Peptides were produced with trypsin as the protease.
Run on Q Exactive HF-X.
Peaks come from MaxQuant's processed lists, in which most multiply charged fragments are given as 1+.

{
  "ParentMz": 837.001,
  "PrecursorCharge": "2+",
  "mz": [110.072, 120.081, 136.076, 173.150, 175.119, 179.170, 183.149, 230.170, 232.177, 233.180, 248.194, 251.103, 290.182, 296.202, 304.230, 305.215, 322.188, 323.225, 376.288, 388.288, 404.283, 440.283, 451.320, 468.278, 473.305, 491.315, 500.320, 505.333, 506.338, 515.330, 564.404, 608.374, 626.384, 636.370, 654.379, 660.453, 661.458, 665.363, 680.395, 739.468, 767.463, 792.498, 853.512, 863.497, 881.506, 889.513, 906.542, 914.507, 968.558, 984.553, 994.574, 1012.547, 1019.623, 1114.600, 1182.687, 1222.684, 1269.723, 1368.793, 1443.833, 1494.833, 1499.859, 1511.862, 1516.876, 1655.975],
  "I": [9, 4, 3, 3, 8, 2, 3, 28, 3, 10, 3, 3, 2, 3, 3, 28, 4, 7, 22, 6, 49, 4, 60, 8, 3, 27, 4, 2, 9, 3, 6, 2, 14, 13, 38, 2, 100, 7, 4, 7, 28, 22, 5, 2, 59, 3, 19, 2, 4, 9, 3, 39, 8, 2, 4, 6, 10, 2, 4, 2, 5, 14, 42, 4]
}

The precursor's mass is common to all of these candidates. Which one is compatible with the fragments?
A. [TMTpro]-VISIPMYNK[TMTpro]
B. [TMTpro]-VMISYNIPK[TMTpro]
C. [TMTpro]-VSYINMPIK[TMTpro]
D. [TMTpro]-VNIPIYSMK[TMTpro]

Answer: C
Matches (b and y ions) = 4 for A, 6 for B, 15 for C and 4 for D.

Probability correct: 99%
Peak annotations: 136.076 imm(Y) | 251.103 SY internal | 305.215 intact tag | 376.288 a1 | 404.283 b1 | 451.320 y1 | 473.305 b2-H2O | 491.315 b2 | 564.404 y2 | 626.384 a3 | 636.370 b3-H2O | 654.379 b3 | 661.458 y3 | 739.468 a4 | 767.463 b4 | 792.498 y4 | 853.512 a5 | 863.497 b5-H2O | 881.506 b5 | 889.513 y5-NH3 | 906.542 y5 | 984.553 a6 | 1012.547 b6 | 1019.623 y6 | 1182.687 y7 | 1222.684 b8 | 1269.723 y8